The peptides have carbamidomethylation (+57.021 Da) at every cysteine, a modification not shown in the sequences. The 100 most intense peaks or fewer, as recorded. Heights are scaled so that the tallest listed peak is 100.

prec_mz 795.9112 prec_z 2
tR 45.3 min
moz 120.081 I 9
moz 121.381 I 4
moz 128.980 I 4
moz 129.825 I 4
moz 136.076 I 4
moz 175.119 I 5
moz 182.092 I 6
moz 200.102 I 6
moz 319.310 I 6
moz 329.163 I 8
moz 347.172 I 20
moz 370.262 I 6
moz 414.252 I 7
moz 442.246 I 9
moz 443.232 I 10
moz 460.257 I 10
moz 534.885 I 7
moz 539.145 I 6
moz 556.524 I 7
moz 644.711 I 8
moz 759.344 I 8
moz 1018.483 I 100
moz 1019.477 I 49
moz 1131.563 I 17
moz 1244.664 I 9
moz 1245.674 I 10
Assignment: QAFLLPICEAAAMR (prob. 90%)
Modified residues: only the fixed ones | Calculated monoisotopic mass: 1589.8058 Da | Precursor error: +1.3 ppm | Matched intensity: 65% | Bonds covered: 5 of 13 | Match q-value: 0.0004 | Protein match: Ral GTPase-activating protein subunit alpha-1 (Ralgapa1, Q6GYP7) | Species: Mus musculus | Measured neutral mass: 1589.808 Da | Residues the ladder does not order: Q1-A2, P6-M13
Explained peaks:
m/z 1018.48: y9
m/z 347.17: b3
m/z 1131.56: y10
m/z 1245.67: y11 M+1
m/z 460.26: b4
m/z 443.23: b4-NH3
m/z 120.08: immonium F
m/z 1244.66: y11
m/z 442.25: b4-H2O
m/z 329.16: b3-H2O
m/z 200.10: b2
m/z 182.09: b2-H2O
m/z 175.12: y1

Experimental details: Sampled organism(s): Mus musculus. Conditions of this sample: strain: B16F10; material: cells; genotype: stable expression of TurboID-MFN2; extract: streptavidin pull-down of biotinylated proteins. The protease used was trypsin. Instrument used: Q Exactive. Fragmentation used: HCD.